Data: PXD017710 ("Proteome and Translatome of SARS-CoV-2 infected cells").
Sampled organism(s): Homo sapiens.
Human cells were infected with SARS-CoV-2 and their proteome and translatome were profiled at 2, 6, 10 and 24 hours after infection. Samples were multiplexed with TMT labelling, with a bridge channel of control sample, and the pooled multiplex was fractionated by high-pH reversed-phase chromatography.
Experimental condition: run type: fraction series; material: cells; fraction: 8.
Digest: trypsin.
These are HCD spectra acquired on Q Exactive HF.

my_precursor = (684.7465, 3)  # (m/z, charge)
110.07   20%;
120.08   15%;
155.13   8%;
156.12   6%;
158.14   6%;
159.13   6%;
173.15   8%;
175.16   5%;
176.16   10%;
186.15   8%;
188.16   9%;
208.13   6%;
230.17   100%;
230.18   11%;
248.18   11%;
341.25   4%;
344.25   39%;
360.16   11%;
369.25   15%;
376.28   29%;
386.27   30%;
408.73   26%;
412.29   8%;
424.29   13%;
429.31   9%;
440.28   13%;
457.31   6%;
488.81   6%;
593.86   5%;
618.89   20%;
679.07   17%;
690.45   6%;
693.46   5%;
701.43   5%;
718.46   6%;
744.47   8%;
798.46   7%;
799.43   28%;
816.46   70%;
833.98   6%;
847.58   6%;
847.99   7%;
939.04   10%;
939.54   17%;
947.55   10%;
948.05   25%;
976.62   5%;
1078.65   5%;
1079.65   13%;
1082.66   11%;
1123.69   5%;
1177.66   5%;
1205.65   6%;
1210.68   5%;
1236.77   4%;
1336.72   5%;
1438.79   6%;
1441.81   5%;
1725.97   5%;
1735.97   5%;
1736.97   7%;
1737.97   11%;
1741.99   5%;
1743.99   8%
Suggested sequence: [+229.1629]-RAPFDLFENK[+229.1629]K[+229.1629]
Est. probability: 99%
Mass error: +2.0 ppm
Explained intensity: 55%
Bonds covered: 8 of 10
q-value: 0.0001
Annotated peaks: 230.17 whole tag, 816.46 b5, 386.27 b1, 376.28 y1, 799.43 b5-NH3, 408.73 b5 2+, 618.89 y6 2+, 679.07 parent-NH3 3+, 120.08 immonium F, 440.28 b2-NH3, 424.29 y3 2+, 360.16 int PFD, 429.31 a2, 798.46 y9 2+, 457.31 b2, 833.98 y10 2+, 488.81 y4 2+, 847.58 y3, 1205.65 b8, 976.62 y4, 1177.66 a8, 1123.69 y5, 701.43 b4, 1236.77 y6